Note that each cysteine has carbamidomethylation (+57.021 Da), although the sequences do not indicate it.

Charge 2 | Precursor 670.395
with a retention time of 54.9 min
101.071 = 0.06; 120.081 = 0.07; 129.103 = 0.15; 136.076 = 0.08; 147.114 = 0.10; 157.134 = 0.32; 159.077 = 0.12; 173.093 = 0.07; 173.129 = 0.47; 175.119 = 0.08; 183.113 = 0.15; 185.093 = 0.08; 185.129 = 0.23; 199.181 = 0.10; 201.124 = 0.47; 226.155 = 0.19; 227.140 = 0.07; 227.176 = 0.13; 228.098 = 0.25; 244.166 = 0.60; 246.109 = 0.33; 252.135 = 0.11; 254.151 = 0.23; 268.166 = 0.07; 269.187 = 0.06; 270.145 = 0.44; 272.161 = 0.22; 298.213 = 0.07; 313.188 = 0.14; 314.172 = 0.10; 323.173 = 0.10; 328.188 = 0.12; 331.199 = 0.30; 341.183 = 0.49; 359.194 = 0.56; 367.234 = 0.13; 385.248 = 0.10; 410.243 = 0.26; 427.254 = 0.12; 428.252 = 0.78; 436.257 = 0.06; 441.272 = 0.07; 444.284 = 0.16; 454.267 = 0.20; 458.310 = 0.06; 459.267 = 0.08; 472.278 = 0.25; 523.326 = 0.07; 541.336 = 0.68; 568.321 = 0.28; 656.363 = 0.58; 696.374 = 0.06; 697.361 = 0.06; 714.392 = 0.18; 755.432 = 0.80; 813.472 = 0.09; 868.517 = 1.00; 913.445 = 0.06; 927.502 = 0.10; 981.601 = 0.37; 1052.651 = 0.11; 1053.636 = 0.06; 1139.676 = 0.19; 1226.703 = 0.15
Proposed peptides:
- ISSALLVDLPSPK: 0.99
Formula: C61H106N14O19
Calculated monoisotopic mass: 1338.7759 Da
Intensity explained: 85%
Bond coverage: 11 of 12
Order not fixed by the main ion series: S3-A4
What each peak is:
868.517	y8
755.432	y7
428.252	y4
541.336	y5
244.166	y2
656.363	y6
359.194	b4
341.183	b4-H2O
173.129	a2
201.124	b2
270.145	b3-H2O
981.601	y9
246.109	internal SSA
157.134	internal AL-CO
331.199	y3
410.243	y4-H2O
472.278	b5
228.098	internal SSA-H2O
254.151	internal SAL-H2O
185.129	internal AL
272.161	internal SAL
454.267	b5-H2O
226.155	y2-H2O
1139.676	y11
444.284	a5
1226.703	y12
129.103	y1-H2O
183.113	b2-H2O
313.188	y3-H2O
227.176	internal LL
328.188	internal LVD
159.077	internal SA
385.248	internal SALL
314.172	y3-NH3
199.181	internal LL-CO
147.114	y1
185.093	internal PS
227.140	y2-NH3
298.213	internal ALL
523.326	y5-H2O
441.272	internal LLVD

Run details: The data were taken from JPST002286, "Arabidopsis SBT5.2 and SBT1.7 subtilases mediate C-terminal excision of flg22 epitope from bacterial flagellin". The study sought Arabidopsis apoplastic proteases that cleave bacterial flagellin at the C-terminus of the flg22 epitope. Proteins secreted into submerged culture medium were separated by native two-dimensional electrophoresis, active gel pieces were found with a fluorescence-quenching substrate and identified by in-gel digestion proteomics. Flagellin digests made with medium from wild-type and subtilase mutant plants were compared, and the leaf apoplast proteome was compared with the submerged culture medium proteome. Sample conditions: organism: Arabidopsis thaliana; strain: Columbia; material: submerged culture medium; genotype: wild type; medium: B5 liquid medium with 1% sucrose; extract: Lys-C/trypsin digest. Peptides were produced with trypsin as the protease. Run on Q Exactive, fragmented with HCD.